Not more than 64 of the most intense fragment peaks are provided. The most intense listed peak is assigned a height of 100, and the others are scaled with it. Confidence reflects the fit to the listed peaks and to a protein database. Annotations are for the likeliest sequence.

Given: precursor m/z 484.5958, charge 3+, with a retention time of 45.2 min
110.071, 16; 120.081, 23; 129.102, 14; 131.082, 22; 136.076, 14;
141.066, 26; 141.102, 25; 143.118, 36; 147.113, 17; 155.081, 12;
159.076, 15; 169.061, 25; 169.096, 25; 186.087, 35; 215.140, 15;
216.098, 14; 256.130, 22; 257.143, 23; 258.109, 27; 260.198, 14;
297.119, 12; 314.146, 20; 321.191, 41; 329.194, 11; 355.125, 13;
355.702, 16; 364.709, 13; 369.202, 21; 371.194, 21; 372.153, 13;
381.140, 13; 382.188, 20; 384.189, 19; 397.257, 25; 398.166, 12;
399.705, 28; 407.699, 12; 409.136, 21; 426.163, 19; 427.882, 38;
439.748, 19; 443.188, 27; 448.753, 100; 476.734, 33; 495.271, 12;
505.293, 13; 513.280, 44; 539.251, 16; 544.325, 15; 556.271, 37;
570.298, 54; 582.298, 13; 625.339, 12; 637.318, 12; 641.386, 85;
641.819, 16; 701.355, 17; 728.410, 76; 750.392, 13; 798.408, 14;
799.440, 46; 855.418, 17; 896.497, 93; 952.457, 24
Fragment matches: y1 +K = 147.11; y2 +I = 260.20; y3 +H = 397.26; y4 +F = 544.33; y5 +P = 641.39; y5²⁺ = 321.19; y6 +S = 728.41; y6²⁺ = 364.71; y7 +A = 799.44; y8 +P = 896.50; y8²⁺ = 448.75; y9²⁺ +I = 505.29; b2 +AN = 186.09; b3 +Q = 314.15; b4 +E = 443.19; b5 +I = 556.27; y1-H2O = 129.10; y6-H2O²⁺ = 355.70; y8-H2O²⁺ = 439.75; y11-NH3²⁺ = 625.34; b2-NH3 = 169.06; b3-NH3 = 297.12; b4-NH3 = 426.16; b5-NH3 = 539.25; internal AS-CO = 131.08; internal AS-H2O = 141.07; internal PA-CO = 141.10; internal AS = 159.08; internal PA = 169.10; internal PAS = 256.13; internal QE = 258.11; internal QEI = 371.19; internal NQE = 372.15; internal PFH = 382.19; internal PFHI = 495.27; imm H = 110.07; imm F = 120.08
Call: ANQEIPASPFHIK [highly likely, 90%]
Mods: none
Monoisotopic mass: 1450.7569 Da
Error: +6.0 ppm
Matched intensity: 65%
Backbone bonds with an ion: 11 of 12
Protein's organism: Rattus norvegicus
Termini: one end was not made by the enzyme

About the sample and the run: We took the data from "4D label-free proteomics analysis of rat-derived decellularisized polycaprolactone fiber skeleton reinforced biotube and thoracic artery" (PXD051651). Taxon: Rattus norvegicus. Sample conditions: material: decellularized polycaprolactone fiber reinforced biotube. The digestion used trypsin. Mass spectrometer Orbitrap Fusion, fragmentation HCD.